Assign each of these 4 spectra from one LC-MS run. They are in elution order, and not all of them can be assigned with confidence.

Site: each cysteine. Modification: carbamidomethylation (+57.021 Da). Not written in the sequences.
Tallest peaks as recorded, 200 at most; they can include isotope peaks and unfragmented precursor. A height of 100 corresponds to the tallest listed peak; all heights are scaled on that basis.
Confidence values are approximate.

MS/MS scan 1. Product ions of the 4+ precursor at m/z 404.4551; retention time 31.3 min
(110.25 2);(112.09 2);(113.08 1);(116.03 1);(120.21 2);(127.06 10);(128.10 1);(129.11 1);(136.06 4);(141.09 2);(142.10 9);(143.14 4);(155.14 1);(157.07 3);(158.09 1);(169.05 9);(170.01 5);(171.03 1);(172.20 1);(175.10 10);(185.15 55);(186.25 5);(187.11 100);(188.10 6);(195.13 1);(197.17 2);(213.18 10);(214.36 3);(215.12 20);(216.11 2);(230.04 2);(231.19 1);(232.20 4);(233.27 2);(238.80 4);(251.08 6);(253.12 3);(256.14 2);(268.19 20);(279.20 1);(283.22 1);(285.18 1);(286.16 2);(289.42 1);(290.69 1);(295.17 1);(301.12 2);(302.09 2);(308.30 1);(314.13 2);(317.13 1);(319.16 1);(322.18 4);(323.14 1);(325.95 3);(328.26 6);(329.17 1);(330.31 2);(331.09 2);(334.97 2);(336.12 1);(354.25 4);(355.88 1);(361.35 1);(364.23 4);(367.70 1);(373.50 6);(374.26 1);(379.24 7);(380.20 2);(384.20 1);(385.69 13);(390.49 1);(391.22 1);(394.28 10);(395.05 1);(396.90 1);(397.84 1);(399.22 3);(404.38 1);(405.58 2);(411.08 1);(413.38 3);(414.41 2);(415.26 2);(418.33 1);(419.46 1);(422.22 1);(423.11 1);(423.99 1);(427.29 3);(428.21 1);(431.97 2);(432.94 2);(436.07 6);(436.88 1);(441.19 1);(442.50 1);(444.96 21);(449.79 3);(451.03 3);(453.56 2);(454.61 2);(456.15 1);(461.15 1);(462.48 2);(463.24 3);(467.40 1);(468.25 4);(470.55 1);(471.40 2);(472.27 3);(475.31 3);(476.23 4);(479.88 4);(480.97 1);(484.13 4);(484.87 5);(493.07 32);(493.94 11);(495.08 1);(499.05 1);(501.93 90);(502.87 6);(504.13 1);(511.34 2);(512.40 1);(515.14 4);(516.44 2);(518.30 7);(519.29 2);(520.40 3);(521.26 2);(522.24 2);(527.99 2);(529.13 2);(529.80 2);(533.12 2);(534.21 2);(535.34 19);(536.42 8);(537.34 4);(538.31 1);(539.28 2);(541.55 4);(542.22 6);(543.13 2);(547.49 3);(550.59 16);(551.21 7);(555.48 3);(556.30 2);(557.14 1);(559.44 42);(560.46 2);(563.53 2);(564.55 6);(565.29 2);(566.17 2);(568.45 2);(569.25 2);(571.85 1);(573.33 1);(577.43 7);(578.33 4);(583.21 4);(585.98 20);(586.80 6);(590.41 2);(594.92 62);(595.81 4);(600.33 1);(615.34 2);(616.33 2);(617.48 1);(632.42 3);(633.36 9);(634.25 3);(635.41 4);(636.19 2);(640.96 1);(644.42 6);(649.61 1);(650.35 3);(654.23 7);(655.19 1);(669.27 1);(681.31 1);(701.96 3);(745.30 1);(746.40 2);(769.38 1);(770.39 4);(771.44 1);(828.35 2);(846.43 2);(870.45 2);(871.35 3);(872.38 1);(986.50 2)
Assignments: 175.10 = y(1)+ | 322.18 = y(2)+ | 535.34 = y(4)+ | 268.19 = y(4)++ | 650.35 = y(5)+ | 394.28 = y(6)++ | 444.96 = y(7)++ | 501.93 = y(8)++ | 559.44 = y(9)++ | 594.92 = y(10)++ | 213.18 = b(2)+ | 328.26 = b(3)+ | 427.29 = b(4)+ | 633.36 = y(5)-NH3+ | 585.98 = y(10)-H2O++ | 185.15 = a(2)+ | 550.59 = y(9)-H2O++ or y(9)-NH3++ | 428.21 = b(4)+ M+1 | 536.42 = y(4)+ M+1 | 634.25 = y(5)-NH3+ M+1
Match: LVDVAN(deam)NTHDGRFR
Match probability: 50%
Not ruled out: LVDVANN(deam)THDGRFR (prob. 45%)
The fragments leave the site open.

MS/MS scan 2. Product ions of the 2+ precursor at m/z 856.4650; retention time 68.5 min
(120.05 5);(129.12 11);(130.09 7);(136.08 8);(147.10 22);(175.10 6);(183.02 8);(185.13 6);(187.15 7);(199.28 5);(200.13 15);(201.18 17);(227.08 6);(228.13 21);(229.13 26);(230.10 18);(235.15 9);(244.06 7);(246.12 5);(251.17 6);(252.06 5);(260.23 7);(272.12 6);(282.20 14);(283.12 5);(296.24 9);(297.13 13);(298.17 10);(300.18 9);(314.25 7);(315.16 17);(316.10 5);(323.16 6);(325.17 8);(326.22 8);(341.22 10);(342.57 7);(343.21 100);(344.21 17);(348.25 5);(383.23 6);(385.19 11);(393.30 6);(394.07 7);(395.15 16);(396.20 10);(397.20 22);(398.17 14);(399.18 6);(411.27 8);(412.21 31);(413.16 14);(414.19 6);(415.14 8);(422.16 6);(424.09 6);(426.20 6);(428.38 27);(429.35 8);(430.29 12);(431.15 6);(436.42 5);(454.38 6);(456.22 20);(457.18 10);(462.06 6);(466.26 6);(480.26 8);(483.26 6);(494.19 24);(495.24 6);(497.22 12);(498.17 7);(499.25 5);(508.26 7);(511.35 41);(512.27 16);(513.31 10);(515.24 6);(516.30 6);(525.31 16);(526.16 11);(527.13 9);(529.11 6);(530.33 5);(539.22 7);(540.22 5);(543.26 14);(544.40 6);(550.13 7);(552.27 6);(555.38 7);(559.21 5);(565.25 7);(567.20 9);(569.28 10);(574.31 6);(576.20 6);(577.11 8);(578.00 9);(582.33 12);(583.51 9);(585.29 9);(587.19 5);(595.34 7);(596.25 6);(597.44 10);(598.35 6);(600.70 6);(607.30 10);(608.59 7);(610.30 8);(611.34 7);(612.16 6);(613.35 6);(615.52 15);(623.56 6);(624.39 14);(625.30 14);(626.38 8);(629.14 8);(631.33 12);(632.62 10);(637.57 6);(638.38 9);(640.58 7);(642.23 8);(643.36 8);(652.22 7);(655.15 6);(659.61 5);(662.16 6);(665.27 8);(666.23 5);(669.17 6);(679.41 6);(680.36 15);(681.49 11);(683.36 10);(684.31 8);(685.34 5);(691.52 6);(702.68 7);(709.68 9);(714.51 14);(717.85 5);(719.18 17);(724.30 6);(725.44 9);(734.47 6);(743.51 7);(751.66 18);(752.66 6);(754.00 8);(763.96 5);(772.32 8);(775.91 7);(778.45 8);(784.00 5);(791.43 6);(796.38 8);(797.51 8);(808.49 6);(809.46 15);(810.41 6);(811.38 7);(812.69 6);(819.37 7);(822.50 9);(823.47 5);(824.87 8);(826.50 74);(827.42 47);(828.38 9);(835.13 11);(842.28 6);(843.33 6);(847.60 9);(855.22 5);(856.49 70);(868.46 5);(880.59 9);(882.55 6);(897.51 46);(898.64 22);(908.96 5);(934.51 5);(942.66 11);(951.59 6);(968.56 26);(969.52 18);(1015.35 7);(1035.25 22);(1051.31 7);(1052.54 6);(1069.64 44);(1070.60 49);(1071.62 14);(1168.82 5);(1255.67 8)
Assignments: 147.10 = y(1)+ | 260.23 = y(2)+ | 397.20 = y(3)+ | 511.35 = y(4)+ | 582.33 = y(5)+ | 826.50 = y(7)+ | 897.51 = y(8)+ | 968.56 = y(9)+ | 1069.64 = y(10)+ | 1255.67 = y(12)+ | 228.13 = b(2)+ | 343.21 = b(3)+ | 456.22 = b(4)+ | 543.26 = b(5)+ | 743.51 = b(7)+ | 129.12 = y(1)-H2O+ | 808.49 = y(7)-H2O+ | 809.46 = y(7)-NH3+ | 325.17 = b(3)-H2O+ | 326.22 = b(3)-NH3+ | 525.31 = b(5)-H2O+ | 624.39 = b(6)-H2O+ | 725.44 = b(7)-H2O+ | 796.38 = b(8)-H2O+ | 868.46 = b(9)-NH3+ | 200.13 = a(2)+ | 315.16 = a(3)+ | 120.05 = immonium F | 512.27 = y(4)+ M+1 | 544.40 = b(5)+ M+1 | 810.41 = y(7)-NH3+ M+1 | 827.42 = y(7)+ M+1 | 898.64 = y(8)+ M+1 | 969.52 = y(9)+ M+1
Match: INDLSVTAAPFANHLK picked at isotope +1
Match probability: 99%
Matched intensity: 32%
Backbone bonds with an ion: 13 of 15
Order taken from the database: I1-N2, P10-F11

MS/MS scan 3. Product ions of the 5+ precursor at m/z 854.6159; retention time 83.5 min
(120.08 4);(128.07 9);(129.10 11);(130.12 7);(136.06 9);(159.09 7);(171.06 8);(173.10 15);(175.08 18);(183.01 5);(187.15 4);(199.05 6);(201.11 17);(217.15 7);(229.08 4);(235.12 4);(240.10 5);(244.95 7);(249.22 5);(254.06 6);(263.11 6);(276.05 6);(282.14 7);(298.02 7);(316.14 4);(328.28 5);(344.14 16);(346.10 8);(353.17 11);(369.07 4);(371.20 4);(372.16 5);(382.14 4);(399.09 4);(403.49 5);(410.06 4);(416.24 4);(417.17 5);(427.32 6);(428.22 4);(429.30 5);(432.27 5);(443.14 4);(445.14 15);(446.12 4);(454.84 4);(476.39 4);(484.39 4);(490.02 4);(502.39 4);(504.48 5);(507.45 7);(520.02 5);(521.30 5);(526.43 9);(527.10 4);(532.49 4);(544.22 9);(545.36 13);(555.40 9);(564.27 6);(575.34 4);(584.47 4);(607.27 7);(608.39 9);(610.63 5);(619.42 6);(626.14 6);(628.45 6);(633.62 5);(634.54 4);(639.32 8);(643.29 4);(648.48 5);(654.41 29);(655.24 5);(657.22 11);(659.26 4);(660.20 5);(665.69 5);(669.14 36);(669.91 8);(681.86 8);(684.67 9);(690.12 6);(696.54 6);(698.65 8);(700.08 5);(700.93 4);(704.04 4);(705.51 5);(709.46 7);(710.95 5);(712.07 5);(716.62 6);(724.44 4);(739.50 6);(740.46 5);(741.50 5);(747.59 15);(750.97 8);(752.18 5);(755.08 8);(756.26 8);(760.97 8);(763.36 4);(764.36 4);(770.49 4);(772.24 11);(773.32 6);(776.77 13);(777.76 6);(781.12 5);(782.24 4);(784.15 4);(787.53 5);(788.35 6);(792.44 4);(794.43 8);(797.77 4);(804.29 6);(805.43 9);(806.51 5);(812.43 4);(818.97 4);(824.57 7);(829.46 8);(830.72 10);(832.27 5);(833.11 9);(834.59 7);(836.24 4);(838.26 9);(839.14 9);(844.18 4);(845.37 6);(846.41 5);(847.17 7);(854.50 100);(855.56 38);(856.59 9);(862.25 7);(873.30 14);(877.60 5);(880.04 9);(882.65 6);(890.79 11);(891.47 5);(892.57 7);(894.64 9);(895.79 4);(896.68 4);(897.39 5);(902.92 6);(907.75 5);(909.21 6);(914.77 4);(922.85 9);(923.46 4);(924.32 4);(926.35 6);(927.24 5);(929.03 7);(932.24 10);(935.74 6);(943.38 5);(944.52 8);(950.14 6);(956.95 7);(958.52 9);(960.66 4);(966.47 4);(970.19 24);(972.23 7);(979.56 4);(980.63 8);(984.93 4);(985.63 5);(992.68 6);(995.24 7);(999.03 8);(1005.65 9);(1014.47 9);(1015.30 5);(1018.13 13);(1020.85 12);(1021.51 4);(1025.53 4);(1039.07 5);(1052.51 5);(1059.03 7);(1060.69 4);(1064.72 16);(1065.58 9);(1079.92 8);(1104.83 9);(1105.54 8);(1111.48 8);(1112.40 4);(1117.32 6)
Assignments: 175.08 = y(1)+ | 432.27 = y(4)+ | 545.36 = y(5)+ | 654.41 = y(11)++ | 747.59 = y(13)++ | 970.19 = y(18)++ | 1005.65 = y(19)++ | 1020.85 = y(28)+++ | 1064.72 = y(29)+++ | 201.11 = b(2)+ | 316.14 = b(3)+ | 445.14 = b(4)+ | 544.22 = b(5)+ | 643.29 = b(6)+ | 173.10 = a(2)+ | 120.08 = immonium F | 136.06 = immonium Y | 446.12 = b(4)+ M+1
Match: VTDEVVYLSAMEEQKHTVAQASAATDADNRFTEDLVSAR picked at isotope +1
Match probability: 90%
Matched intensity: 15%
Backbone bonds with an ion: 14 of 38
Order taken from the database: V1-T2, Y7-A10, E12-Q20, S22-D26, A27-D28, N29-D34, V36-A38

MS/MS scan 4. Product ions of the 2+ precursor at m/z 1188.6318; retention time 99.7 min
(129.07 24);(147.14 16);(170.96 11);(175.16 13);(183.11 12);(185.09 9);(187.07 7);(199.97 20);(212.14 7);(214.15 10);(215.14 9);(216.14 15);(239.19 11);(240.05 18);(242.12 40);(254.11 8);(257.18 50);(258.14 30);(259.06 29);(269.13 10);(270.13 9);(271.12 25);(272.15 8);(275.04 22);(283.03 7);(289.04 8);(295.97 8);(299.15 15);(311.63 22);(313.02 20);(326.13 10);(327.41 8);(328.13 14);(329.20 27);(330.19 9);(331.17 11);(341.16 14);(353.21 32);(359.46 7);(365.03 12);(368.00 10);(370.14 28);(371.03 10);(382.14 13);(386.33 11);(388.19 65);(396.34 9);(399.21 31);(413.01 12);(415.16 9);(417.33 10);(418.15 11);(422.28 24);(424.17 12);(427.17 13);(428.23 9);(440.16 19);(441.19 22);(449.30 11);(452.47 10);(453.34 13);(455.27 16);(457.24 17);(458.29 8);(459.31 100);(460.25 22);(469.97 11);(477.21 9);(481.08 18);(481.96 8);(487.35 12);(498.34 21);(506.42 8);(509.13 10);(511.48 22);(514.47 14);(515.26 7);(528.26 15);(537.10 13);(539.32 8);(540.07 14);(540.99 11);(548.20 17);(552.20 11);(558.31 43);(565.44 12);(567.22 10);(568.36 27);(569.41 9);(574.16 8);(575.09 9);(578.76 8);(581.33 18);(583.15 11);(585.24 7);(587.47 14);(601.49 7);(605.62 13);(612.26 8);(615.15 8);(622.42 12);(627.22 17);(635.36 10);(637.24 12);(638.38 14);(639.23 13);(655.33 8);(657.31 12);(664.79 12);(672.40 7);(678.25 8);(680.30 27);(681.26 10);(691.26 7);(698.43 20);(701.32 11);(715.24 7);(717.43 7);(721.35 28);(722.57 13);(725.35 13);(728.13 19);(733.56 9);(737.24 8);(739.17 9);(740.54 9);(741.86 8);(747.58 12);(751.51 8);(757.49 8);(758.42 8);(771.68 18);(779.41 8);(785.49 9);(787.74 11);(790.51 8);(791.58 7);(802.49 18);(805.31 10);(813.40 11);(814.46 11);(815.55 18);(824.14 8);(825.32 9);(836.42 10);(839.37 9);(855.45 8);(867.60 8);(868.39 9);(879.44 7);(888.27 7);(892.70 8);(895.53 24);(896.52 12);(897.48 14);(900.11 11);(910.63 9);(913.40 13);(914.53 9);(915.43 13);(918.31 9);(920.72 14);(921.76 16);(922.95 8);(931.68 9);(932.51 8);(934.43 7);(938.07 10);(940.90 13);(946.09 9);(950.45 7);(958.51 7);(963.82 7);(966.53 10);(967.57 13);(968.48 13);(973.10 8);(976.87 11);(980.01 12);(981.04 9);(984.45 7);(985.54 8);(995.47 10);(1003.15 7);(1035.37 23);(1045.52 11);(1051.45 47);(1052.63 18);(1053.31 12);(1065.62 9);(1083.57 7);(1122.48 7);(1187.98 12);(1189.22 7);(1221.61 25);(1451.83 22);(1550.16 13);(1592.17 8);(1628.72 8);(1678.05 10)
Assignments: 147.14 = y(1)+ | 275.04 = y(2)+ | 388.19 = y(3)+ | 459.31 = y(4)+ | 558.31 = y(5)+ | 721.35 = y(6)+ | 836.42 = y(7)+ | 950.45 = y(8)+ | 1051.45 = y(9)+ | 1221.61 = y(11)+ | 170.96 = b(2)+ | 242.12 = b(3)+ | 370.14 = b(4)+ | 498.34 = b(5)+ | 585.24 = b(6)+ | 698.43 = b(7)+ | 785.49 = b(8)+ | 913.40 = b(9)+ | 984.45 = b(10)+ | 1083.57 = b(11)+ | 129.07 = y(1)-H2O+ | 257.18 = y(2)-H2O+ | 441.19 = y(4)-H2O+ | 353.21 = b(4)-NH3+ | 567.22 = b(6)-H2O+ | 680.30 = b(7)-H2O+ | 966.53 = b(10)-H2O+ | 214.15 = a(3)+ | 757.49 = a(8)+ | 371.03 = b(4)+ M+1 | 460.25 = y(4)+ M+1 | 914.53 = b(9)+ M+1 | 1052.63 = y(9)+ M+1
Match: VAAQQSLSQAVAGLTNDYVALQK picked at isotope +1
Match probability: 98%
Matched intensity: 28%
Backbone bonds with an ion: 20 of 22
Order taken from the database: V1-A2, G13-L14

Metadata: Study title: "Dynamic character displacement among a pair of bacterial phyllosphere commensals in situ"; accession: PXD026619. Organisms in this study: Rhizobium sp. Leaf68 and Sphingomonas sp. Leaf257. Two leaf commensal bacteria, Sphingomonas Leaf257 and Rhizobium Leaf68, were recovered from Arabidopsis phyllosphere after mono- or co-colonization and their proteomes compared. Growth on agar served as a reference to in planta conditions. The aim was to test whether co-occurrence shifts proteome allocation. Protein digestion was performed with trypsin. MS/MS on Orbitrap Fusion, fragmentation by HCD. MS2 resolution: low (0.5 m/z tolerance).